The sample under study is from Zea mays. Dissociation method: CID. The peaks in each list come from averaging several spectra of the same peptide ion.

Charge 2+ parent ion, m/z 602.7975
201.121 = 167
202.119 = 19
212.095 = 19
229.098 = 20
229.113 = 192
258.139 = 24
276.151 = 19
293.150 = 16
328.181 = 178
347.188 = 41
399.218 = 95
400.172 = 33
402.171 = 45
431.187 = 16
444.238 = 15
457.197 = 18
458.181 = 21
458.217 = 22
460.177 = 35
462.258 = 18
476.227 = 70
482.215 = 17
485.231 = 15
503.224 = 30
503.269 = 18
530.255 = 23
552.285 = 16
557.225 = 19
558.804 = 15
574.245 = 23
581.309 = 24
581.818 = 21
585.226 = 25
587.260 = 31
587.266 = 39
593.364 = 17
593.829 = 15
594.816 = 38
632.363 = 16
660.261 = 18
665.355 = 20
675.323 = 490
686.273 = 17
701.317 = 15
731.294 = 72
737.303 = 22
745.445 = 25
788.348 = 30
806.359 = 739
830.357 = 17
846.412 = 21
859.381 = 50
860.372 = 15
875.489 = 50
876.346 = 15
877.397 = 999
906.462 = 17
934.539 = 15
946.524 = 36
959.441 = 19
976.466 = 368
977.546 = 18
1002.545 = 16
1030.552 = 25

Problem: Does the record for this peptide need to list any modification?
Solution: No reportable modification.

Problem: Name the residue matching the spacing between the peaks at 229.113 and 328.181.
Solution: They sit 99.068 apart, and that matches valine (V) (residue mass 99.068).

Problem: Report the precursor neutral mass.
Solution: From (m/z − 1.00728) × 2 we get 1203.580 Da.

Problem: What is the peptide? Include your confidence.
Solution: DLVAMAQEAEK
Reliability: secure

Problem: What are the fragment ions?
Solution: 276.151 y2 | 347.188 y3 | 476.227 y4 | 675.323 y6 | 806.359 y7 | 877.397 y8 | 976.466 y9 | 229.113 b2 | 328.181 b3 | 399.218 b4 | 530.255 b5 | 258.139 y2-H2O | 458.217 y4-H2O | 587.266 y5-NH3 | 788.348 y7-H2O | 859.381 y8-H2O | 860.372 y8-NH3 | 959.441 y9-NH3 | 201.121 a2 | 400.172 AQEA internal | 402.171 AMAQ internal | 458.181 QEAE internal | 460.177 MAQE internal

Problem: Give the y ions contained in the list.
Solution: y2, y3, y4, y6, y7, y8 and y9.

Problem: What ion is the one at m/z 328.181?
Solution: The ion b3 gives the peak at m/z 328.181; it corresponds to the first 3 residues (DLV), charge 1+.

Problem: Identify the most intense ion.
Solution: For m/z 877.397, the assignment is y8: the last 8 residues (AMAQEAEK), charge 1+.

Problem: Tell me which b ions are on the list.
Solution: b2, b3, b4 and b5.